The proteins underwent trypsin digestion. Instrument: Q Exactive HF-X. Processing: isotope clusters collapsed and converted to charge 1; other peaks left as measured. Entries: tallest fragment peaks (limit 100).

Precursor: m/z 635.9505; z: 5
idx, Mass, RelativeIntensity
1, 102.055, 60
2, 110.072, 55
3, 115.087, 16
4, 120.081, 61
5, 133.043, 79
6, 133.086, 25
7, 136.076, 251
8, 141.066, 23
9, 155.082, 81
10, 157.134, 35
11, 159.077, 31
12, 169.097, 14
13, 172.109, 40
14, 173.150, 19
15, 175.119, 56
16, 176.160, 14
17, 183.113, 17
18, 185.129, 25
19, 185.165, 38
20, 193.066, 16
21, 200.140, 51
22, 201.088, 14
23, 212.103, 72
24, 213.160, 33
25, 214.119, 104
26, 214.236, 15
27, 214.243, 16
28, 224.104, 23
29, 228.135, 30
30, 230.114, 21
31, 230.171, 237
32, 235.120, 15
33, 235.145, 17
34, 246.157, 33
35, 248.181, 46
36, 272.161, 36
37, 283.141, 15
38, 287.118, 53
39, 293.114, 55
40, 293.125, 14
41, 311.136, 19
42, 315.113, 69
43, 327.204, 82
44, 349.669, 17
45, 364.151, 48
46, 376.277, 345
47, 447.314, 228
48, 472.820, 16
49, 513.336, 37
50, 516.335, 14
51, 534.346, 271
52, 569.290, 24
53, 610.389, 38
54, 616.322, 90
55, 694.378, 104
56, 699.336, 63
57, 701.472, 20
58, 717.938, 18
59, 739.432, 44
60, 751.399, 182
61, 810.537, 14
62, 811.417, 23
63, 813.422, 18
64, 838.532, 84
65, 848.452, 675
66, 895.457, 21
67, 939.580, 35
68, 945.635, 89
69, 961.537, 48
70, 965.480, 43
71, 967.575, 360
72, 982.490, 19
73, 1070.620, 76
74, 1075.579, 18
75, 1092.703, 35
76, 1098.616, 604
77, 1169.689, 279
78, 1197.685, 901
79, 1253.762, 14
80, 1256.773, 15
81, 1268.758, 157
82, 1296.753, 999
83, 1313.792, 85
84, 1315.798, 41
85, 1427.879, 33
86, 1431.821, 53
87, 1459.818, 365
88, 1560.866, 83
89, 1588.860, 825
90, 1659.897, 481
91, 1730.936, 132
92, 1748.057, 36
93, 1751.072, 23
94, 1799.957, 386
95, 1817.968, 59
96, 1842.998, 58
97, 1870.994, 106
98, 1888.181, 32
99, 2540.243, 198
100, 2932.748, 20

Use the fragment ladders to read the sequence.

The precursor at m/z 635.9505, charge 5+, has a neutral mass of 3174.716 Da.

y series | from C-terminus | start H2O + H+ (19.018):
y1 376.277: +357.259 = K(+229.16)
y2 447.314: +71.037 = A
y3 534.346: +87.032 = S
y4 694.378: +160.032 = C(+57.02)
y5 751.399: +57.021 = G
y6 848.452: +97.053 = P
y7 961.537: +113.085 = L/I
y8 1075.579: +114.042 = N
Last y ion to MH+: 2100.14 = a gap, not read here

Take a proton (1.007) as the start and read the b series from the N-terminus:
b2 701.472: +700.465 = a gap that fits K(+229.16) + N, after taking off the terminal +229.16 (order open)
b3 838.532: +137.060 = H
b4 967.575: +129.043 = E
b5 1098.616: +131.041 = M
b6 1197.685: +99.069 = V
b7 1296.753: +99.068 = V
b8 1459.818: +163.065 = Y
b9 1588.860: +129.042 = E
b10 1659.897: +71.037 = A
b11 1730.936: +71.039 = A
b12 1817.968: +87.032 = S

Across the two ladders, b 1817.968 to the complement of y 1075.579: 283.18 = a gap, not read here

These steps get as far as [700.465 Da]HEMVVYEAAS[283.18 Da]NLPGC[Carbamidomethyl]SAK[TMT6plex], leaving the gaps open. L is written for L/I.

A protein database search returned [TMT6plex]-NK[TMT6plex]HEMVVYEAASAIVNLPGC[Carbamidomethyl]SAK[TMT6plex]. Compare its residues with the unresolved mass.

[TMT6plex]-NK[TMT6plex] accounts for the 700.465 gap (calc. 700.464).
AIV accounts for the 283.18 gap (calc. 283.190).
Whole peptide: calculated 3174.714 Da, measured 3174.716.

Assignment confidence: 99%
Marked peaks: y_1+ +K[TMT6plex] 376.277, y_2+ +A 447.314, y_3+ +S 534.346, y_4+ +C[Carbamidomethyl] 694.378, y_5+ +G 751.399, y_6+ +P 848.452, y_7+ +L 961.537, y_8+ +N 1075.579, b_2+ +[TMT6plex]-NK[TMT6plex] 701.472, b_3+ +H 838.532, b_4+ +E 967.575, b_5+ +M 1098.616, b_6+ +V 1197.685, b_7+ +V 1296.753, b_8+ +Y 1459.818, b_9+ +E 1588.860, b_10+ +A 1659.897, b_11+ +A 1730.936, b_12+ +S 1817.968, y_3-H2O+ 516.335, b_12-H2O+ 1799.957, b_13-H2O+ 1870.994, a_3+ 810.537, a_4+ 939.580, a_5+ 1070.620, a_6+ 1169.689, a_7+ 1268.758, a_8+ 1431.821, a_9+ 1560.866, internal AS-H2O 141.066, internal PG 155.082, internal AI-CO 157.134, internal AS 159.077, internal AI 185.129, internal IV-CO 185.165, internal NL-CO 200.140, internal EA 201.088, internal AAS-H2O 212.103, internal IV 213.160, internal VN 214.119, internal NL 228.135, internal AAS 230.114, internal SAI 272.161, internal YE 293.114, internal PGC[Carbamidomethyl] 315.113, internal IVN 327.204, internal YEA 364.151, Imm-E 102.055, Imm-H 110.072, Imm-C(cam) 133.043, Imm-Y 136.076, intact tag 230.171